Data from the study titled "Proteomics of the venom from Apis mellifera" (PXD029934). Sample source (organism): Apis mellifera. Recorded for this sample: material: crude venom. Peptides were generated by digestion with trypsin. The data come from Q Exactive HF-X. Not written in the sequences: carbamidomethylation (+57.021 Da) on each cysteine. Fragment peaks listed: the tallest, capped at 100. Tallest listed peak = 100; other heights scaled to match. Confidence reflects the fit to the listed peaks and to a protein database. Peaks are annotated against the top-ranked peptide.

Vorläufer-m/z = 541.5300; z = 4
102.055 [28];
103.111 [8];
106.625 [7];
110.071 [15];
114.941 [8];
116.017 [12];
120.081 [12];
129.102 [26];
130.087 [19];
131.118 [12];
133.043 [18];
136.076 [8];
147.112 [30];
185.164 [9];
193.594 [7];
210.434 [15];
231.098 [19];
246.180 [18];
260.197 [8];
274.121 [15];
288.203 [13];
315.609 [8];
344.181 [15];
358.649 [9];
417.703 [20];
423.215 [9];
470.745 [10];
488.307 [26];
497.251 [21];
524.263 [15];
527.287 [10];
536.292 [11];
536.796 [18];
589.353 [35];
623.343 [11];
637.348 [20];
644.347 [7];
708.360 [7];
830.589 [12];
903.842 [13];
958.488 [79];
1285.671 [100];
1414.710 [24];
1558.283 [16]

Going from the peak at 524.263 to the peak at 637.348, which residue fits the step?
gap=113.085; residue=leucine or isoleucine (L/I); residue mass=113.084

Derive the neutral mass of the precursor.
2162.091 Da, found by subtracting 1.00728 from the m/z and multiplying the difference by 4.

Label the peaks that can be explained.
147.11 = y1; 246.18 = y2; 488.31 = y4; 589.35 = y5; 274.12 = b2; 524.26 = b4; 637.35 = b5; 958.49 = b8; 536.29 = b9^2; 1285.67 = b11; 1414.71 = b12; 129.10 = y1-H2O; 130.09 = y1-NH3; 470.75 = b8-H2O^2; 527.29 = b9-H2O^2; 231.10 = TE internal; 344.18 = TEL internal; 102.06 = E immonium; 110.07 = H immonium; 133.04 = C(cam) immonium

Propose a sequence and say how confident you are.
LCIHLPHSLVDECTELVK [secure, 99%]

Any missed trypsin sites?
It has none.

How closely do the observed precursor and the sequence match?
From the calculated m/z, 541.5289, an error of +2.1 ppm follows.

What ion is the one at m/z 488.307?
m/z 488.307 is identified as y4, representing the last 4 residues (ELVK), charge 1+.

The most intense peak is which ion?
The peak at m/z 1285.671 belongs to b11, i.e. the first 11 residues (LCIHLPHSLVD), charge 1+.